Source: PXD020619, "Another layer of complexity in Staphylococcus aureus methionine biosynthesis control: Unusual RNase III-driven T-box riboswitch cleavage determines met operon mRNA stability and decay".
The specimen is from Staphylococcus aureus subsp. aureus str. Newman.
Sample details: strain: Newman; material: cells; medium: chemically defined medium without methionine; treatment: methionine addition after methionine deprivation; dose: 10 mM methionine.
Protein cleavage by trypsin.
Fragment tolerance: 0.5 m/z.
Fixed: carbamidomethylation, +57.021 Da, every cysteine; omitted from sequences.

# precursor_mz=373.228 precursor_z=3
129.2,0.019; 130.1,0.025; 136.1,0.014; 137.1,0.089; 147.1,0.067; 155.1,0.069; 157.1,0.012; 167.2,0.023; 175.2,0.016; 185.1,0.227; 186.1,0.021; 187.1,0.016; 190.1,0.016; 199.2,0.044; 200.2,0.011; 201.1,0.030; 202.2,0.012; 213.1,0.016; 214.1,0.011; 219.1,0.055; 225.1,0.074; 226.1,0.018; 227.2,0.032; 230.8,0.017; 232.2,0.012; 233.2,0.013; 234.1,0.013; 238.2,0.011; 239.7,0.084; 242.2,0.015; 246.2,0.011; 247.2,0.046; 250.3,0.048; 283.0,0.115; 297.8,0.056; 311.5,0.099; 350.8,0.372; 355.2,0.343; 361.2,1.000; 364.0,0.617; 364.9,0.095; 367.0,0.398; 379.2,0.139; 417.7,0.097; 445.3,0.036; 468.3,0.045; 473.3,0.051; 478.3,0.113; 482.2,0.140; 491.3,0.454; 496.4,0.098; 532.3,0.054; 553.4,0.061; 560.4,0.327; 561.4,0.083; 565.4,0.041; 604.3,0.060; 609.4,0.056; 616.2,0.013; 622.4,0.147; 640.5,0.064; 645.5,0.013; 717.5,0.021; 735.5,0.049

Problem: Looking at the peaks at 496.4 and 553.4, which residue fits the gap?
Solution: Observed 57.0, residue mass 57.0, matched to glycine (G).

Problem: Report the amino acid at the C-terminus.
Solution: That is lysine (K).

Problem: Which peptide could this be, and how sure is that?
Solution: K(+8.01)FVLGSVSHK(+8.01)
Chance of being right: 0.99

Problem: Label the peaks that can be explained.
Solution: y1-H2O+ (137.1), y1+ (155.1), y4++ or b4-H2O++ (239.7), y5++ (283.0), y6++ or b6-H2O++ (311.5), a3+ (355.2), b7-H2O++ or y3-H2O+ (361.2), y3+ (379.2), y8++ (417.7), y4+ (478.3), b9++ or y9-H2O++ (482.2), y9++ (491.3), b4+ (496.4), b5+ (553.4), y5+ (565.4), y6-H2O+ (604.3), y6+ (622.4), b6+ (640.5), y7-H2O+ (717.5), y7+ (735.5)